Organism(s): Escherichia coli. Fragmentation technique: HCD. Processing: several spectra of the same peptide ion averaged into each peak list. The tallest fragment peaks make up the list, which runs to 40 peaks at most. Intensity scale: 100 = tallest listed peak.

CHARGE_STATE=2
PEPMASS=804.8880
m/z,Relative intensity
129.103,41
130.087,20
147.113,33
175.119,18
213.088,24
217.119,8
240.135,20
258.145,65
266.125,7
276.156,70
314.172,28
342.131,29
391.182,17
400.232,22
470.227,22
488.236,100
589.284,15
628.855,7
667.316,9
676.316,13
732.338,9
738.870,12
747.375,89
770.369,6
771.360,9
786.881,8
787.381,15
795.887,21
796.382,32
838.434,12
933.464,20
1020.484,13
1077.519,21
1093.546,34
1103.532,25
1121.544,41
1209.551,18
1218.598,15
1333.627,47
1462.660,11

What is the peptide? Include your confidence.
DKRPFSMASTPDEK (confident)

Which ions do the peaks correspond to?
129.103 y1-H2O | 130.087 y1-NH3 | 147.113 y1 | 213.088 int. PD | 258.145 y2-H2O | 276.156 y2 | 342.131 int. PDE | 391.182 y3 | 400.232 b3 | 470.227 y4-H2O | 488.236 y4 | 589.284 y5 | 667.316 b12++ | 676.316 y6 | 738.870 y13-NH3++ | 795.887 precursor-H2O++ | 796.382 precursor-NH3++ | 933.464 b8 | 1093.546 a10 | 1103.532 b10-H2O | 1121.544 b10 | 1209.551 y11 | 1218.598 b11 | 1333.627 b12 | 1462.660 b13